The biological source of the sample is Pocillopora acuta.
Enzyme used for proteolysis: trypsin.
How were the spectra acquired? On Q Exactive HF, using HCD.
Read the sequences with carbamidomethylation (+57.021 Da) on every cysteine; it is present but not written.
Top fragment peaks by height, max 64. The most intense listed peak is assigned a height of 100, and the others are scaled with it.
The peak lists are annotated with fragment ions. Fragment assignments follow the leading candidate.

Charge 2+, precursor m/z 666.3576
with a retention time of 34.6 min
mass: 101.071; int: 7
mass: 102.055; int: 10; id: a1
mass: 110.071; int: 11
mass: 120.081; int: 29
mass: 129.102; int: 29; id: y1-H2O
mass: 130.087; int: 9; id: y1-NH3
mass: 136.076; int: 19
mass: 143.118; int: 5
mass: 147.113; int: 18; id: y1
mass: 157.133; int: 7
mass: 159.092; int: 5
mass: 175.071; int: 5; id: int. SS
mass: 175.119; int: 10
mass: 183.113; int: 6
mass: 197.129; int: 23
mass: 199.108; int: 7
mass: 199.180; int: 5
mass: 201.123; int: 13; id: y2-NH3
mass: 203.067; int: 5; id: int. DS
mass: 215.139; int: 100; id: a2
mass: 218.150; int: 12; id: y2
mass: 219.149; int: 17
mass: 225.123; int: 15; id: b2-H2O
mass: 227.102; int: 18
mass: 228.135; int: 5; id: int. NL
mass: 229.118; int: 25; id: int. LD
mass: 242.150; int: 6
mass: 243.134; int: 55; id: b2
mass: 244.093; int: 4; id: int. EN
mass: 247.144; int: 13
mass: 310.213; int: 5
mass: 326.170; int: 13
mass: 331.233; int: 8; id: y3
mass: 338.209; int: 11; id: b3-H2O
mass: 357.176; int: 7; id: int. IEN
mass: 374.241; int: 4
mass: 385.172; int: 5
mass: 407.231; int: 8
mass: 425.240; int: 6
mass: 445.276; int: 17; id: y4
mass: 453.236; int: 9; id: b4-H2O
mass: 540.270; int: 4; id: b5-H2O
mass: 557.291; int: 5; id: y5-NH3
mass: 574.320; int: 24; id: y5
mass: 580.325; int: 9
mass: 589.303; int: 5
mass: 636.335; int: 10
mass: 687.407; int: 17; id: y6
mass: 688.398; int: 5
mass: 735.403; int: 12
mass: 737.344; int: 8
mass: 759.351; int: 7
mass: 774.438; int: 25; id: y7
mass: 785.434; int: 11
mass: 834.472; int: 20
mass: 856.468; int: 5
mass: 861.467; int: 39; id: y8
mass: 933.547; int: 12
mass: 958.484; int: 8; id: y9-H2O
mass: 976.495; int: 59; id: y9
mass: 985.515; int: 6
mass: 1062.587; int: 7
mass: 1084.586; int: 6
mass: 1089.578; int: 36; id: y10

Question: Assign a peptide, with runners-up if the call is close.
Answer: ELLDSSIENLAK, 0.99

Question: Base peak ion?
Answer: At m/z 215.139: a2, corresponding to the first 2 residues (EL), charge 1+, minus CO.

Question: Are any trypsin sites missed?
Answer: Missed sites: 0.